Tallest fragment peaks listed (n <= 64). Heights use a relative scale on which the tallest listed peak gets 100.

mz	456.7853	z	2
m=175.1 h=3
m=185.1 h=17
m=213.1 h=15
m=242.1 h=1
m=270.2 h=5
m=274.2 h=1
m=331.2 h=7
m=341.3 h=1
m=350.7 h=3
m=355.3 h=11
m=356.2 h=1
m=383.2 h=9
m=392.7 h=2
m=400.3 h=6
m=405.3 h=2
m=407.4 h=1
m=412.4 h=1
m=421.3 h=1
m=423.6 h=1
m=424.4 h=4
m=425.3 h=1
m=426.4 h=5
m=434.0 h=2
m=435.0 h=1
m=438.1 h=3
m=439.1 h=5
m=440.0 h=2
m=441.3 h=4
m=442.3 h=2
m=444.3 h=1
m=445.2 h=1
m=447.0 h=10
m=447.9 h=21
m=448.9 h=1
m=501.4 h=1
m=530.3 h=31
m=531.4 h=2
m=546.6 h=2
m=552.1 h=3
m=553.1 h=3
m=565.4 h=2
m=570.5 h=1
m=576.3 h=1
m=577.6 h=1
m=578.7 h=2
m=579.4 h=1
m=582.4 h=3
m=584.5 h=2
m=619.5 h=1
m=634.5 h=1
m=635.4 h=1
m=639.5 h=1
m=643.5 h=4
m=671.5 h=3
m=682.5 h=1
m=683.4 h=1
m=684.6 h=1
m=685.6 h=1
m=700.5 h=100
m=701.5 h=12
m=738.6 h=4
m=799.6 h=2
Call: LVGLAQGVR, high
Mods: none
Formula: C40H73N13O11
Error: +0.9 ppm
Cleavages seen: 6 of 8
Neutral mass: 911.556 Da
Order not fixed by the main ion series: A5-Q6, G7-V8
Fragment matches: y1+ = 175.1, a2+ = 185.1, b2+ = 213.1, b3+ = 270.2, y3+ = 331.2, y7++ = 350.7, a4+ = 355.3, b4+ = 383.2, y8++ = 400.3, a5+ = 426.4, y4-H2O+ = 441.3, precursor-H2O++ = 447.9, y5+ = 530.3, y5+ isotope = 531.4, b6+ = 582.4, y6+ = 643.5, y7+ = 700.5, y7+ isotope = 701.5, b8+ = 738.6, y8+ = 799.6

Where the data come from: Protease used: trypsin. Mass spectrometer LTQ Orbitrap Velos, fragmentation CID. Low-resolution MS/MS; allow 0.5 m/z on fragment masses.